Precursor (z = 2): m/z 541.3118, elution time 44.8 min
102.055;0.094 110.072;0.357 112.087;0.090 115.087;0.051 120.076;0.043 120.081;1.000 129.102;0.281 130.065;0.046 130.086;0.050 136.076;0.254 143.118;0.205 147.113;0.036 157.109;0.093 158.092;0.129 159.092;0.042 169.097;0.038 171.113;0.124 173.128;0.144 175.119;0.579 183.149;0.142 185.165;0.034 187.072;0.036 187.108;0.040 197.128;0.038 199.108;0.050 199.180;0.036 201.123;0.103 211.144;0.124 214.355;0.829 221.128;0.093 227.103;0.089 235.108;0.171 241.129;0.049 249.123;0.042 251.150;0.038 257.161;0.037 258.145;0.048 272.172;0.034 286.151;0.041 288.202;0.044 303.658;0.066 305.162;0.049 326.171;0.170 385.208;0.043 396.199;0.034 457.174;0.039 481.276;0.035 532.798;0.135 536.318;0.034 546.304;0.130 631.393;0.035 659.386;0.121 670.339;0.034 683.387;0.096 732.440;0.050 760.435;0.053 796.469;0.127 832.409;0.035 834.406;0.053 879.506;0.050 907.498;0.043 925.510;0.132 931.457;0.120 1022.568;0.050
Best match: REIFITFR
ID confidence: 99%
Formula: C51H80N14O12
Calculated monoisotopic mass: 1080.6080 Da
Mass error: +1.0 ppm
Explained intensity: 41%
Cleavages seen: 7 of 7
Source protein: DnaJ homolog subfamily A member 3, mitochondrial (DNAJA3, Q96EY1)
Position in protein: 325-332
Species: Homo sapiens
Neutral mass: 1080.609 Da
Order not shown by the fragments: none
Annotated peaks:
- 175.12: y1
- 536.32: y4
- 683.39: y5
- 796.47: y6
- 925.51: y7
- 286.15: b2
- 546.30: b4
- 659.39: b5
- 760.44: b6
- 907.50: b7
- 157.11: y1-H2O
- 158.09: y1-NH3
- 305.16: y2-NH3
- 631.39: a5
- 732.44: a6
- 879.51: a7
- 532.80: precursor-NH3 2+
- 102.06: imm. E
- 112.09: imm. R-NH3
- 120.08: imm. F

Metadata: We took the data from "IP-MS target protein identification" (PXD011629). Conditions of this sample: material: SDS-PAGE gel band of immunoprecipitate; treatment: immunoprecipitation with monoclonal antibody; extract: antibody pull-down, in-gel digest. Peptides were produced with trypsin as the protease. The method of fragmentation was HCD.